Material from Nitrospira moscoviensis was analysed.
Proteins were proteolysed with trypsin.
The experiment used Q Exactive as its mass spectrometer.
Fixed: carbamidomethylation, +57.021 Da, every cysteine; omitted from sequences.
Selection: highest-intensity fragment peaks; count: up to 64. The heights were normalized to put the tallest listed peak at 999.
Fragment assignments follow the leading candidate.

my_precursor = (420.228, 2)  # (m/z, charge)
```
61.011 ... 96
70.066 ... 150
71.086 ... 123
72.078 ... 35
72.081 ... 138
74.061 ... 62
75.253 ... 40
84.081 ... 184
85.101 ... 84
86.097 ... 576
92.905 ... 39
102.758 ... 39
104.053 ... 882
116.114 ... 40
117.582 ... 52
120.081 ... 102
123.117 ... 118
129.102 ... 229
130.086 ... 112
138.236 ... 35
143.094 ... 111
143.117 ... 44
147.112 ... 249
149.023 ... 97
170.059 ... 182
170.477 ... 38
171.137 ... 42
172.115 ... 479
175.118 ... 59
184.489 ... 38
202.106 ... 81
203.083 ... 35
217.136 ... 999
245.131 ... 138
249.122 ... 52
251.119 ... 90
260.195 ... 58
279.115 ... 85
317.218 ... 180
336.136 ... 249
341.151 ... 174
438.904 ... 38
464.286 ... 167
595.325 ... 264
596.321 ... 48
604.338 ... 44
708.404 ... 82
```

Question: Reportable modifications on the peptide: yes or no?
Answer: The answer is no.

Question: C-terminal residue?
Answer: K, lysine.

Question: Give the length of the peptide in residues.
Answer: Its length is 7 residues.

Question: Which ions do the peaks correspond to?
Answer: 147.112 = y1; 260.195 = y2; 317.218 = y3; 464.286 = y4; 595.325 = y5; 708.404 = y6; 245.131 = b2; 129.102 = y1-H2O; 130.086 = y1-NH3; 217.136 = a2; 251.119 = internal MF-CO; 279.115 = internal MF; 336.136 = internal MFG; 84.081 = immonium K-NH3; 86.097 = immonium L/I; 104.053 = immonium M; 120.081 = immonium F

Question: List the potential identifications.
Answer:
* MIMFGLK (99%)

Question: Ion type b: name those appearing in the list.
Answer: b2.